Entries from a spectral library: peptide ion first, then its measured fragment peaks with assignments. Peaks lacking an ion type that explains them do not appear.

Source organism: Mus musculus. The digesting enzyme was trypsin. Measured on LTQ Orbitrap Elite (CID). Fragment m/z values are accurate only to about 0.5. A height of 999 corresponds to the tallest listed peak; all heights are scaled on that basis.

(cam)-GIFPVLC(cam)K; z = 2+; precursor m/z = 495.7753
mz:200.1 int:337 = a2
mz:228.1 int:284 = b2
mz:375.2 int:145 = b3
mz:486.9 int:74 = precursor-H2O^2
mz:571.2 int:99 = b5
mz:616.4 int:372 = y5
mz:763.5 int:999 = y6
mz:764.6 int:87 = y6+i
Probability correct: 0.85